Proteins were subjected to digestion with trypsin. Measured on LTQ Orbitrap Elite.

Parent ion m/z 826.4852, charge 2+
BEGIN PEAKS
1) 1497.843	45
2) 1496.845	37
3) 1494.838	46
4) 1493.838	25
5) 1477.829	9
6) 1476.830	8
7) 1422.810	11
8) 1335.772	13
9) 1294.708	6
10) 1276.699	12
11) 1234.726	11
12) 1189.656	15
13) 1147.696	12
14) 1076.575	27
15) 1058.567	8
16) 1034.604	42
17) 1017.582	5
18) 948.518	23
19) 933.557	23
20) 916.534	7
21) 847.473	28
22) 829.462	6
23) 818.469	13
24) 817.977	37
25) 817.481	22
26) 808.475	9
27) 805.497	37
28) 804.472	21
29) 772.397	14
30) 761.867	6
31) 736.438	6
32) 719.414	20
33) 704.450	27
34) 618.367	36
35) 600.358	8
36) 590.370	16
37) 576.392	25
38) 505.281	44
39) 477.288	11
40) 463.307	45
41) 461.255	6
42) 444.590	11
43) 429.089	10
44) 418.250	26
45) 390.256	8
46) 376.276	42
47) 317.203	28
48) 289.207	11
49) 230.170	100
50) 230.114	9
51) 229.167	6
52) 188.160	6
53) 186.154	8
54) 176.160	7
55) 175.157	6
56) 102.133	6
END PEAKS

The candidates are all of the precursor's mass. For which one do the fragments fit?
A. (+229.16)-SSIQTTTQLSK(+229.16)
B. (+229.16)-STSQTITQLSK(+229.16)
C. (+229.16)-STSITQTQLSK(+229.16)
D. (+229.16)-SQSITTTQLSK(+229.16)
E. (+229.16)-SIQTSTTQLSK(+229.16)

Answer: C ((+229.16)-STSITQTQLSK(+229.16)).

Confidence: 99%
Assigned peaks:
376.276  y_1
463.307  y_2
576.392  y_3
704.450  y_4
805.497  y_5
933.557  y_6
1034.604  y_7
1147.696  y_8
1234.726  y_9
1335.772  y_10
317.203  b_1
418.250  b_2
505.281  b_3
618.367  b_4
719.414  b_5
847.473  b_6
948.518  b_7
1076.575  b_8
1189.656  b_9
1276.699  b_10
916.534  y_6-NH3
1017.582  y_7-NH3
600.358  b_4-H2O
829.462  b_6-H2O
1058.567  b_8-H2O
289.207  a_1
390.256  a_2
477.288  a_3
590.370  a_4
817.481  precursor-H2O(2+)
817.977  precursor-NH3(2+)
230.114  internal TQ
230.170  intact tag